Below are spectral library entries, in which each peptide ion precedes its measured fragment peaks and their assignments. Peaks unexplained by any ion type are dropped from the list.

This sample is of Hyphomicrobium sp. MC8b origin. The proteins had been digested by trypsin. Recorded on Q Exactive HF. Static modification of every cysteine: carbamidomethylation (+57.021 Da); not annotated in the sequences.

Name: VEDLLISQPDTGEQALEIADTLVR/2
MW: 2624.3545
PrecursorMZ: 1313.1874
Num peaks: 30
199.181 5 internal LL-CO
201.123 6 a2
227.175 11 internal LL
229.118 16 b2
340.151 4 internal EDL-H2O
342.203 21 internal DLL
344.145 40 b3
358.161 17 internal EDL
429.235 11 a4
455.287 5 internal DLLI
457.230 23 b4
471.244 15 internal EDLL
488.320 37 y4
542.320 13 a5
570.313 26 b5
603.347 5 y5
674.385 14 y6
683.394 7 b6
787.470 12 y7
916.511 10 y8
1029.604 7 y9
1100.632 7 y10
1228.690 10 y11
1414.766 11 y13
1515.802 27 y14
1630.821 5 y15
1709.865 5 b16
1727.887 100 y16
1942.985 40 y18
2056.067 9 y19
Assignment confidence: 99%